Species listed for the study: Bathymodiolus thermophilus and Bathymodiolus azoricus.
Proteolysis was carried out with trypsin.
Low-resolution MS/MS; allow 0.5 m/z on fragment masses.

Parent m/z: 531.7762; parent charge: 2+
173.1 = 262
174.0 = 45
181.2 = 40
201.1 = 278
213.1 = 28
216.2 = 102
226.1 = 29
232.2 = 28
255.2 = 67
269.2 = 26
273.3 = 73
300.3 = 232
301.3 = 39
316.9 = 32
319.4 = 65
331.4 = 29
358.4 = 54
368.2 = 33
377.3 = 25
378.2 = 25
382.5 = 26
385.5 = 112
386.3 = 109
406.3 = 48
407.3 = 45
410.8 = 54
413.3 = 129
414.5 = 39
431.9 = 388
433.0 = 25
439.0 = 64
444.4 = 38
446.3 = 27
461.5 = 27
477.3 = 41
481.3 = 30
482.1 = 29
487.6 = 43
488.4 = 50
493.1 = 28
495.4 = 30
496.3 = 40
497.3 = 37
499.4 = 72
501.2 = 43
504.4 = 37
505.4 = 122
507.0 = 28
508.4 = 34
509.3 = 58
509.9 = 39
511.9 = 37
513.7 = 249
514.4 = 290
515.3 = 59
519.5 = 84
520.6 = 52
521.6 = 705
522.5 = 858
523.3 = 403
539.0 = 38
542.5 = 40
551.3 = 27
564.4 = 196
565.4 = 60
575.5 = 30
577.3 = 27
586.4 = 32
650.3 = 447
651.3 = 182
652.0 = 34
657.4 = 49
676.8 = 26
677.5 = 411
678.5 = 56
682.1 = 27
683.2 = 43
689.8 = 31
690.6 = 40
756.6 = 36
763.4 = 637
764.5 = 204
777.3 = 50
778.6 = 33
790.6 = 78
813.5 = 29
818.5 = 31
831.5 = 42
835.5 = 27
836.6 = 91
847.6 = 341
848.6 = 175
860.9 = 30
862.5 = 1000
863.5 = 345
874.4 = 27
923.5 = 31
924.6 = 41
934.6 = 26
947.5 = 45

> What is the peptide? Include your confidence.
TVVIEDSSGR [99%]

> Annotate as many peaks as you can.
173.1 is a(2)+; 201.1 is b(2)+; 232.2 is y(2)+; 300.3 is b(3)+; 406.3 is y(4)+; 413.3 is b(4)+; 414.5 is b(4)+ isotope; 431.9 is y(8)++; 522.5 is precursor-H2O++; 650.3 is y(6)+; 651.3 is y(6)+ isotope; 657.4 is b(6)+; 763.4 is y(7)+; 764.5 is y(7)+ isotope; 813.5 is b(8)-H2O+; 831.5 is b(8)+; 862.5 is y(8)+; 863.5 is y(8)+ isotope

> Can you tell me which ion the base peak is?
At m/z 862.5: y(8)+, corresponding to the last 8 residues (VIEDSSGR), charge 1+.

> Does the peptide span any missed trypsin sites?
The peptide contains none.

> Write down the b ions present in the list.
b2, b3, b4, b6 and b8.